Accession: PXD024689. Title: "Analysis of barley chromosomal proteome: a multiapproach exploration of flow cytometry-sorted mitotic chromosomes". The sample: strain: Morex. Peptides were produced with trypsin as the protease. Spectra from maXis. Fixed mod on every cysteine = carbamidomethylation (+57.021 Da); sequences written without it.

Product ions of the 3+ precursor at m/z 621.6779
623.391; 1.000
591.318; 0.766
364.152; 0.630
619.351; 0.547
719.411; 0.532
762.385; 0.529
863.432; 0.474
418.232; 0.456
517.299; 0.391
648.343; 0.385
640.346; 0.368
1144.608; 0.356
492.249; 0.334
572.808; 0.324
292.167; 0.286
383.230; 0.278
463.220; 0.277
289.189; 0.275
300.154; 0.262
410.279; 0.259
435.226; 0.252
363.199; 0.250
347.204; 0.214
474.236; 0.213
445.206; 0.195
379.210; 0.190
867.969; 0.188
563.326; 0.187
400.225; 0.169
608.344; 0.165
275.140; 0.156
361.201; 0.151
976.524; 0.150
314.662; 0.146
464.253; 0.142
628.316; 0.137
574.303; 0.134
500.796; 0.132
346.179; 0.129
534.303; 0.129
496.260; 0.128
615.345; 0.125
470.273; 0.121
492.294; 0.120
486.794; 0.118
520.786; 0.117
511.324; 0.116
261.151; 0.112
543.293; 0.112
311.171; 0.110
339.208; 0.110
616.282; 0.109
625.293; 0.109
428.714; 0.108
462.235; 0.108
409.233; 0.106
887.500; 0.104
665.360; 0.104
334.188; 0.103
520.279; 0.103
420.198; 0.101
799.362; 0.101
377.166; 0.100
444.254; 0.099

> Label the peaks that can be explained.
y3 +AAK	289.189
y4 +E	418.232
y5 +V	517.299
y6 +M	648.343
y7 +N	762.385
y8 +T	863.432
y9 +L	976.524
y11 +PA	1144.608
y11(2+)	572.808
y16(2+)	867.969
b2 +KY	292.167
b3 +A	363.199
b4 +E	492.249
b5 +V	591.318
b6 +K	719.411
b8 +PA	887.500
b8(2+)	444.254
b9(2+) +L	500.796
b11(2+) +TN	608.344
y4-H2O	400.225
b2-NH3	275.140
b3-NH3	346.179
b4-H2O	474.236
b12-NH3(2+)	665.360
a4	464.253
a5	563.326
int AEV	300.154
int YAE	364.152
int PALT	383.230
int KPAL	410.279
int YAEV	463.220
int PALTNM	628.316

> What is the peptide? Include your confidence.
KYAEVKPALTNMVEAAK 99%

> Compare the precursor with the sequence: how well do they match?
The error is +7.9 ppm relative to the theoretical m/z of 621.6730.

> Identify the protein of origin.
5-methyltetrahydropteroyltriglutamate--homocysteine S-methyltransferase (LOC123397666, A0A8I6XN02), residues 739 to 755.

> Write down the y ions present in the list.
y3, y4, y5, y6, y7, y8, y9, y11 and y16.